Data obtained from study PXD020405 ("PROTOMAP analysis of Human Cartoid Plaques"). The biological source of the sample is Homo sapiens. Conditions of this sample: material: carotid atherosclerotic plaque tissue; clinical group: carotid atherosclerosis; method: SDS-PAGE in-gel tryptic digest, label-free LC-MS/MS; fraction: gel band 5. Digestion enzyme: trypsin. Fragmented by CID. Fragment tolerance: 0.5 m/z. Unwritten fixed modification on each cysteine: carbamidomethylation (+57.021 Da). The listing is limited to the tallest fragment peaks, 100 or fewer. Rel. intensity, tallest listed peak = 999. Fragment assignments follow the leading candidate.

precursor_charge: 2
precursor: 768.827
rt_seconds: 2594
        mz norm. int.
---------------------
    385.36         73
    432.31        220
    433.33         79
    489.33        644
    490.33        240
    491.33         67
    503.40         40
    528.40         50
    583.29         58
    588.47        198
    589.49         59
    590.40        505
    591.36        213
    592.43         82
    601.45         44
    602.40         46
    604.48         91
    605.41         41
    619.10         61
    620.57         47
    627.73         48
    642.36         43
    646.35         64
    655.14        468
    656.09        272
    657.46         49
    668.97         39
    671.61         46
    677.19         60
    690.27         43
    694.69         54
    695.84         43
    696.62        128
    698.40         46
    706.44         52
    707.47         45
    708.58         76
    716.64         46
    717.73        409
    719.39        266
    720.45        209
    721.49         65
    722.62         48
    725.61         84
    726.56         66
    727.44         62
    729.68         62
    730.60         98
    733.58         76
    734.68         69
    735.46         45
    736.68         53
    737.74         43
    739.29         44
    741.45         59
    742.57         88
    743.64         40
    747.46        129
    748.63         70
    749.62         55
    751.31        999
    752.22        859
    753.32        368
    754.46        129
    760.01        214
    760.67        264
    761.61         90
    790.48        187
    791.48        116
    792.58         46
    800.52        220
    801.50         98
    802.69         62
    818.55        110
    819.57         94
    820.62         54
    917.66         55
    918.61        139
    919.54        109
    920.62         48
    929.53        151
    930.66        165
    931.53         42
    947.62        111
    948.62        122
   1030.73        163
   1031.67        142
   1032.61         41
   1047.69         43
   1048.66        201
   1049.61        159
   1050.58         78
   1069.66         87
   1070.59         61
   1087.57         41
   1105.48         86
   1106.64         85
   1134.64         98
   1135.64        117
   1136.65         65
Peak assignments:
| m/z | ion |
|---|---|
| 489.33 | y4 |
| 590.40 | y5 |
| 719.39 | y6 |
| 490.33 | b4 |
| 800.52 | b7-18 |
| 432.31 | y3 |
| 760.01 | prec-18(2+) |
| 1048.66 | b9 |
| 790.48 | y7 |
| 1049.61 | b9 iso1 |
| 929.53 | b8-18 |
| 918.61 | y8 |
| 747.46 | b6 |
| 791.48 | y7 iso1 |
| 947.62 | b8 |
| 818.55 | b7 |
| 801.50 | b7-18 iso1 |
| 1134.64 | y10 |
| 1105.48 | b10 |
| 433.33 | y3 iso1 |
| 385.36 | b3-18 |
| 748.63 | b6 iso1 |
| 491.33 | b4 iso1 |
| 1087.57 | b10-18 |
Shortlist:
1. E(+14.02)VCSEQAETGPCR	likely
2. EVCSE(+14.02)QAETGPCR	unlikely
Protein match: Amyloid-beta precursor protein (APP, P05067)
Species: Homo sapiens